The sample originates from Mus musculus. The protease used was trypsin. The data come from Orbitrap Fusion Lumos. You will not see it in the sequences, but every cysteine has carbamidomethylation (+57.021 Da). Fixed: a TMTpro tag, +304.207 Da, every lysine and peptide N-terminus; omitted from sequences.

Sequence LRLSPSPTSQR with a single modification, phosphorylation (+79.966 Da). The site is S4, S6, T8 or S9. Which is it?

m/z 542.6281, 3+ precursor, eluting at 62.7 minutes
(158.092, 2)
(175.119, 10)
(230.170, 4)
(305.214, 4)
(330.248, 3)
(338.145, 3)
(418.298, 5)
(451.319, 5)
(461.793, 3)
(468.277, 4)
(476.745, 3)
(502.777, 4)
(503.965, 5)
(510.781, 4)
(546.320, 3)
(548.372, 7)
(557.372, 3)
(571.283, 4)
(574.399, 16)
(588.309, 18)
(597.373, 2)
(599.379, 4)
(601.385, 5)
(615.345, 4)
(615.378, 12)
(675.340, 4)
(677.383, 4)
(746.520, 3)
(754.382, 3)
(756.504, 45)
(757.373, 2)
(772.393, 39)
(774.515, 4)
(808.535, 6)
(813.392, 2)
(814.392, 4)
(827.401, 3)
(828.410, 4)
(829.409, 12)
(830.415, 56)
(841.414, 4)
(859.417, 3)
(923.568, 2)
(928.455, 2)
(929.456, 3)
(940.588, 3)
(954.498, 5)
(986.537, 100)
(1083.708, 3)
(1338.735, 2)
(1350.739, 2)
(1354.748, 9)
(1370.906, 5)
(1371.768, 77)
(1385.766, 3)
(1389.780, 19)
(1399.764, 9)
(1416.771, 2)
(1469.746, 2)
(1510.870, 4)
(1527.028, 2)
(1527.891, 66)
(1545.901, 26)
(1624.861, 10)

S4, not S6, is consistent with y6 at 675.340 and y7 at 772.393. A fit to y5 at 588.309, y6 at 675.340 and y7 at 772.393 is obtained with S4 and not with T8. The site that agrees with y5 at 588.309, y6 at 675.340 and y7 at 772.393 is S4 and not S9. S4 carries the modification: LRLS[+79.9663]PSPTSQR.

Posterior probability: 0.99
Annotation: 158.092 = y1-NH3, 175.119 = y1, 305.214 = intact tag, 418.298 = b1, 510.781 = b6-H2O 2+, 557.372 = b2-NH3, 571.283 = y5-NH3, 574.399 = b2, 588.309 = y5, 675.340 = y6, 754.382 = y7-H2O, 756.504 = b4-H3PO4, 772.393 = y7, 841.414 = y8-H3PO4, 940.588 = b6-H3PO4, 954.498 = y9-H3PO4